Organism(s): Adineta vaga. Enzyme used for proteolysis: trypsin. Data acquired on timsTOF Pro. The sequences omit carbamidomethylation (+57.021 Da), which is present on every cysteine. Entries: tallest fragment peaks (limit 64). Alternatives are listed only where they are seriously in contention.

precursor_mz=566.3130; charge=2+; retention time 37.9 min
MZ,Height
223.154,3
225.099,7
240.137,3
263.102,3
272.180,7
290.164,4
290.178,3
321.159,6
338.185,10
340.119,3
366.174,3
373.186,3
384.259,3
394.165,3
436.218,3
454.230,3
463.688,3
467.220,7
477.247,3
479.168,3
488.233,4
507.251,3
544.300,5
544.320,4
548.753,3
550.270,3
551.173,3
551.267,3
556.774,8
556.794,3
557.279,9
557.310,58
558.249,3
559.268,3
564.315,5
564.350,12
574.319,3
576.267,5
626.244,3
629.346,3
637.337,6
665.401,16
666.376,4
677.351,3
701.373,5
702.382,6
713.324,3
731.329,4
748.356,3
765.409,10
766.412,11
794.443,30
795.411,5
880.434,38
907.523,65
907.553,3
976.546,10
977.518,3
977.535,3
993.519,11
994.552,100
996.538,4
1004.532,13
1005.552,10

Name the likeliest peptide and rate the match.
HSIETYLLR
Probability: 99%

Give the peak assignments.
* 225.099 = b2
* 338.185 = b3
* 366.174 = b6^2
* 384.259 = y3-NH3
* 467.220 = b4
* 550.270 = b5-H2O
* 557.310 = precursor-H2O^2
* 564.350 = y4
* 665.401 = y5
* 713.324 = b6-H2O
* 731.329 = b6
* 794.443 = y6
* 907.523 = y7
* 976.546 = y8-H2O
* 977.535 = y8-NH3
* 994.552 = y8